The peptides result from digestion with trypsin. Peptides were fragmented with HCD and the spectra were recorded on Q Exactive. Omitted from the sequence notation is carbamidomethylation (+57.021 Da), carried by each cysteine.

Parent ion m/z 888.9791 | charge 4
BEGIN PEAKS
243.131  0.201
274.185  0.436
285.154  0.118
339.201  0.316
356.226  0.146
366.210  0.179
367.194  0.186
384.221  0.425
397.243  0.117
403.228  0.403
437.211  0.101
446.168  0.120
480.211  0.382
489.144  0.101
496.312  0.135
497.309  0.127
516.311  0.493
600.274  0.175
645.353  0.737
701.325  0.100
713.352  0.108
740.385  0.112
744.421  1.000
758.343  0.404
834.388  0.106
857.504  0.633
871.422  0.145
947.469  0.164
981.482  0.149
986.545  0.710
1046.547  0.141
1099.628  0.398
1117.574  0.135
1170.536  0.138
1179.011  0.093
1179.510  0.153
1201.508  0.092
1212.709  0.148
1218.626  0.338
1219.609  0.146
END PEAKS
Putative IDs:
1) QVGVPSLVVFLNKQDQVDDEELLELVELEVR at M+1 (prob. 0.80)
2) QVGVPSLVVFLNKEDQVDDEELLELVELEVR (prob. 0.10)
Observed mass: 3551.887 Da (M+1 peak)
What each peak is, assuming the first: 274.185 -> y(2); 403.228 -> y(3); 516.311 -> y(4); 645.353 -> y(5); 744.421 -> y(6); 857.504 -> y(7); 986.545 -> y(8); 1099.628 -> y(9); 1212.709 -> y(10); 285.154 -> b(3); 384.221 -> b(4); 366.210 -> b(4)-H2O; 367.194 -> b(4)-NH3; 356.226 -> a(4); 243.131 -> internal-EL; 397.243 -> internal-VPSL; 489.144 -> internal-DDEE; 496.312 -> internal-PSLVV